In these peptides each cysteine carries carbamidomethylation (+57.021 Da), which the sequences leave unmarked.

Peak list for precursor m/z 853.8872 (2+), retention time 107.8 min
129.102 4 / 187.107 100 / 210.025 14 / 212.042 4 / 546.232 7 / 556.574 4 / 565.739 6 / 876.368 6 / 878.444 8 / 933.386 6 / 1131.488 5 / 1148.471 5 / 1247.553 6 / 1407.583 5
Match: NPNGYCGLGGTGVCLPA (prob. 90%)
Formula: C71H111N21O24S2
Mass error: +2.7 ppm
Share of listed intensity explained: 75%
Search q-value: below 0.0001
Neutral mass: 1705.760 Da
Fragment assignments: y2 at 187.107 | b5 at 546.232 | b8 at 876.368 | b9 at 933.386 | b13 at 1247.553 | b12 at 1148.471 | b14 at 1407.583

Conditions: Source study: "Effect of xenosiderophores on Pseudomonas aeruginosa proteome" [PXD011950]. In terms of species, the sample is from Pseudomonas aeruginosa PAO1. Conditions of this sample: strain: PAO1; material: cell lysate; medium: iron-starvation medium. Digestion of the proteins employed trypsin. The instrument in this experiment was Q Exactive.